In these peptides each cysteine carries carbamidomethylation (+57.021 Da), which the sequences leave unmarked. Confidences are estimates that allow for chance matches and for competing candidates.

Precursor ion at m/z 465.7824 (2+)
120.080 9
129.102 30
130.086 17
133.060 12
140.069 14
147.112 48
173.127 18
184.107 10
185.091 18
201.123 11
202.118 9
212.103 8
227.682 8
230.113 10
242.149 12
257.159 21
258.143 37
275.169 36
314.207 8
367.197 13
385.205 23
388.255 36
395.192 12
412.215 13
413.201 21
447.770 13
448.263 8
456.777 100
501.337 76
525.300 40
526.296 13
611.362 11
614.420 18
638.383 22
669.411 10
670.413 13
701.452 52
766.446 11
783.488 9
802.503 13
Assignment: QTSILIQK (very high, 99%)
Mods: none
Monoisotopic mass: 929.5546 Da
Mass error: -4.7 ppm
Explained intensity: 77%
Cleavages seen: 7 of 7
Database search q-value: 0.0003
Protein match: Serine protease inhibitor Kazal-type 1 (SPINK1, P00995)
Residues: 68-75
Neutral mass: 929.550 Da
Ion assignments: 147.112 (y1), 275.169 (y2), 388.255 (y3), 501.337 (y4), 614.420 (y5), 701.452 (y6), 802.503 (y7), 230.113 (b2), 129.102 (y1-18), 130.086 (y1-17), 257.159 (y2-18), 258.143 (y2-17), 212.103 (b2-18), 412.215 (b4-18), 413.201 (b4-17), 525.300 (b5-18), 638.383 (b6-18), 766.446 (b7-18), 202.118 (a2), 456.777 (precursor-18^2+), 173.127 (int(SI-28)), 201.123 (int(SI)), 242.149 (int(IQ)), 314.207 (int(SIL))

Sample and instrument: Organism: Homo sapiens. Recorded for this sample: material: colon biopsy tissue; clinical group: severe ulcerative colitis; treatment: none (no infliximab history). Digestion enzyme: trypsin. Spectra were acquired by HCD fragmentation; the instrument was Orbitrap Exploris 480.